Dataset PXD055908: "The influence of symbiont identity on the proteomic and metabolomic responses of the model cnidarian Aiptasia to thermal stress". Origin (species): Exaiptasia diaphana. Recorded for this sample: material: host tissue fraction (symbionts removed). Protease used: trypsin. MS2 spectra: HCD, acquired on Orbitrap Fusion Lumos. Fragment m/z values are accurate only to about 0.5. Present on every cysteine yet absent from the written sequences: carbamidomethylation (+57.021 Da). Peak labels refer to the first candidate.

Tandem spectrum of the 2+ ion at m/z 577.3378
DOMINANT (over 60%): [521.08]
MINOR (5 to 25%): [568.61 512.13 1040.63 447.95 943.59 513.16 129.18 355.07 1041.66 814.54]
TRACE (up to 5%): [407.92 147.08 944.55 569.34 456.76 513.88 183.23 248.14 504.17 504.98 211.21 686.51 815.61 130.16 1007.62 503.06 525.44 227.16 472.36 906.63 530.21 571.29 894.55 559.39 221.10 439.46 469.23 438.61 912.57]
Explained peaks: 147.08 = y1 +K, 248.14 = y2 +T, 530.21 = y5 +PNA, 686.51 = y6 +R, 814.54 = y7 +K, 407.92 = y7^2, 943.59 = y8 +E, 472.36 = y8^2, 1040.63 = y9 +P, 521.08 = y9^2, 211.21 = b2 +IP, 906.63 = b8, 1007.62 = b9 +T, 129.18 = y1-H2O, 183.23 = a2, 568.61 = precursor-H2O^2, 815.61 = y7+i, 944.55 = y8+i, 1041.66 = y9+i
Call: IPEKRPNATK [very strong, 99%]
Chemical formula: C50H88N16O15
Share of listed intensity explained: 71%
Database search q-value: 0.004